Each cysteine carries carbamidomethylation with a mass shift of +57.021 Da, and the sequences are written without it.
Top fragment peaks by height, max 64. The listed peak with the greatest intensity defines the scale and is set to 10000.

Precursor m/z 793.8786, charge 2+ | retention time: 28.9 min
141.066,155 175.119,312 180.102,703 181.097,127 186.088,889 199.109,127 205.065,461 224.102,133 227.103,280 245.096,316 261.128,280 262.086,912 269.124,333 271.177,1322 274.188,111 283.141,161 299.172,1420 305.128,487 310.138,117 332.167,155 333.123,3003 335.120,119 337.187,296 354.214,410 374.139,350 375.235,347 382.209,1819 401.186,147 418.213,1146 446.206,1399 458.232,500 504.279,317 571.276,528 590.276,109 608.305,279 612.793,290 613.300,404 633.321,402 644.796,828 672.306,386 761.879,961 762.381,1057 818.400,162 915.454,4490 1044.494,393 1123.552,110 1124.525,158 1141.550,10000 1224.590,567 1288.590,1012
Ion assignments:
175.119 → y1
186.088 → b3
199.109 → int. PE-CO
227.103 → int. PE
245.096 → int. M[Oxidation]P
261.128 → int. IM[Oxidation]
271.177 → a4
274.188 → y2
283.141 → int. PGQ
299.172 → b4
332.167 → int. AIM[Oxidation]
374.139 → int. M[Oxidation]PE
375.235 → y3
382.209 → b5-CH4SO
418.213 → a5
446.206 → b5
458.232 → y8^2
504.279 → y4
571.276 → y10^2
608.305 → b7-CH4SO
612.793 → y11-CH4SO^2
613.300 → y11-CH4SO^2 13C
633.321 → y5
644.796 → y11^2
672.306 → b7
761.879 → precursor-CH4SO^2
762.381 → b9-CH4SO
818.400 → y7
915.454 → y8
1044.494 → y9
1124.525 → y10-NH3
1141.550 → y10
1224.590 → y11-CH4SO
1288.590 → y11
Assignment: GGAIM[Oxidation]PEPGQEETVR - near certain, 99%
Modifications: oxidation on M5 | Calculated mass: 1585.7406 Da | Mass error: +1.3 ppm | Measured neutral mass: 1585.743 Da

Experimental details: Sample origin: Homo sapiens. Note that fragmentation was by HCD.